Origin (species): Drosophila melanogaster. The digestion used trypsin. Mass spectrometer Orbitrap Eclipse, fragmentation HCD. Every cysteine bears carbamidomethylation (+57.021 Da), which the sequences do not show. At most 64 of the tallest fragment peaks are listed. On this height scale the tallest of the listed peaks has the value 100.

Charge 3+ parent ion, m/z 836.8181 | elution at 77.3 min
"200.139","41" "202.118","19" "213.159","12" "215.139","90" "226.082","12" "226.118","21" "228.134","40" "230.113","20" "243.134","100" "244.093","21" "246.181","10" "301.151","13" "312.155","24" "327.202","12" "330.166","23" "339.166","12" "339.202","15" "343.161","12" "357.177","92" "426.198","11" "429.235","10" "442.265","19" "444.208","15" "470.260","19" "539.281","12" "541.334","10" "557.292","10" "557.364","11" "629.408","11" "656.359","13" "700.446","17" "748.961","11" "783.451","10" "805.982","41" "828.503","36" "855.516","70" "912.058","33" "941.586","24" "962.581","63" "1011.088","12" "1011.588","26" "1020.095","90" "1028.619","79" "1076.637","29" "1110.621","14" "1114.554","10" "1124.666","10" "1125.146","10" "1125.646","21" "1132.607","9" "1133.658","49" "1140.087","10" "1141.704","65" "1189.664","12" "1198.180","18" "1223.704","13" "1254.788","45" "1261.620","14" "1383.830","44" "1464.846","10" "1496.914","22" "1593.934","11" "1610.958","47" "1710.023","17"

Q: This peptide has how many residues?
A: Number of residues: 22.

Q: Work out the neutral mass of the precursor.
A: A neutral mass of 2507.432 Da follows from (m/z − 1.00728) × 3.

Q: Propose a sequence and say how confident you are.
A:
  IENLDTLVNLEILSLQANRIVK	secure

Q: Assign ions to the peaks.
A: 243.134 b2; 357.177 b3; 1020.095 y18++; 215.139 a2; 1028.619 y9; 855.516 y15++; 1141.704 y10; 962.581 y17++; 1133.658 y20++; 1610.958 y14; 1254.788 y11; 1383.830 y12; 805.982 y14++; 200.139 int(NL-CO); 228.134 int(NL); 828.503 y7; 912.058 y16++; 1076.637 y19++; 1011.588 y9-NH3; 941.586 y8; 312.155 int(LDT-H2O); 330.166 int(LDT); 1496.914 y13; 1125.646 y20-NH3++ isotope; 244.093 int(EN); 470.260 b4; 442.265 a4; 1198.180 y21++; 700.446 y6; 1710.023 y15; 444.208 int(NLDT); 226.082 int(EN-H2O); 1189.664 y21-NH3++; 339.166 b3-H2O; 1011.088 y18-H2O++; 343.161 int(NLD); 213.159 int(LV); 327.202 int(LVN); 629.408 y5; 748.961 y13++; 1593.934 y14-NH3; 1125.146 y20-NH3++; 246.181 y2; 429.235 int(DTLV)